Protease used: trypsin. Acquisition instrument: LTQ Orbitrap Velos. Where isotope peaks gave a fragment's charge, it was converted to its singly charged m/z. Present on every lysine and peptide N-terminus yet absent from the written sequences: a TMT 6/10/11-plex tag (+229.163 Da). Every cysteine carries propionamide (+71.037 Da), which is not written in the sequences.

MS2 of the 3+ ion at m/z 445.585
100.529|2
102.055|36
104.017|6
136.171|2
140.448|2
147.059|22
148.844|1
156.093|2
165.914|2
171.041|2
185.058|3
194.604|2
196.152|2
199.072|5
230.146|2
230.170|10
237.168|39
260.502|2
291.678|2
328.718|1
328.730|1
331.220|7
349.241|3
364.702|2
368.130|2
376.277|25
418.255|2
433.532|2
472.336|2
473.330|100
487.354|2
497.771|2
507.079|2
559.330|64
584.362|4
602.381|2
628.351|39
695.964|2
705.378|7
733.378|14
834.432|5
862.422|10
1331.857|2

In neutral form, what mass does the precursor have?
By the relation M = (m/z − 1.00728) × 3, M is 1333.733 Da.

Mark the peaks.
y2	473.330
b3	559.330
y2++	237.168
imm E	102.055
y1	376.277
b4	733.378
tag ion	230.170
b5	862.422
b1	331.220
a4	705.378
y3-H2O	584.362

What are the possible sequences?
TLDCEPK
Reliability: 95%